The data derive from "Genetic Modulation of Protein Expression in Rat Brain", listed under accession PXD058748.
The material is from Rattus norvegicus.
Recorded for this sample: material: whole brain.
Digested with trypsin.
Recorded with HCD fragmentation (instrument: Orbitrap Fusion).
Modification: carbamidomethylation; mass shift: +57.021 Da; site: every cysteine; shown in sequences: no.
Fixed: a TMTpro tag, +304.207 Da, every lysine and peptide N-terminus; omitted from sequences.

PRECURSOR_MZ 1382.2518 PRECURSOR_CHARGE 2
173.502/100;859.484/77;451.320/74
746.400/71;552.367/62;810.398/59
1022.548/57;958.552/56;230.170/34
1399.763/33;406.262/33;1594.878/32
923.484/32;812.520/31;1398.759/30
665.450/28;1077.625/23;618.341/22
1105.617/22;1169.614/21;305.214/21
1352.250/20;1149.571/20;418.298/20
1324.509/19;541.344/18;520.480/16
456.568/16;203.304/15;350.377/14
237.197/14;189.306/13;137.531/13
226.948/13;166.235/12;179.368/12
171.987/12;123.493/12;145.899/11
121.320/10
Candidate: TM(ox)EQIVFPVPSICEFLTK
Confidence: 99%
Modifications: oxidation on M2 | Elemental formula: C114[13C]14H205N23[15N]4O35S2 | Theoretical neutral mass: 2762.4884 Da | Error: +0.2 ppm | Intensity explained: 63% | Protein: Inositol 1,4,5-trisphosphate-gated calcium channel ITPR1 (Itpr1, P29994) | Order not fixed by the main ion series: M2-Q4, P8-V9, P10-E14
Peak assignments:
173.502/100 (unknown);859.484/77 (b5-CH4SO);451.320/74 (y1)
746.400/71 (b4-CH4SO);552.367/62 (y2);810.398/59 (b4)
1022.548/57 (b6);958.552/56 (b6-CH4SO);230.170/34 (unknown)
1399.763/33 (y9 M+1);406.262/33 (b1);1594.878/32 (y11)
923.484/32 (b5);812.520/31 (y4);1398.759/30 (y9)
665.450/28 (y3);1077.625/23 (unknown);618.341/22 (b3-CH4SO)
1105.617/22 (b7-CH4SO);1169.614/21 (b7);305.214/21 (whole tag)
1352.250/20 (unknown);1149.571/20 (unknown);418.298/20 (unknown)
1324.509/19 (unknown);541.344/18 (unknown);520.480/16 (unknown)
456.568/16 (unknown);203.304/15 (unknown);350.377/14 (unknown)
237.197/14 (unknown);189.306/13 (unknown);137.531/13 (unknown)
226.948/13 (unknown);166.235/12 (unknown);179.368/12 (unknown)
171.987/12 (unknown);123.493/12 (unknown);145.899/11 (unknown)
121.320/10 (unknown)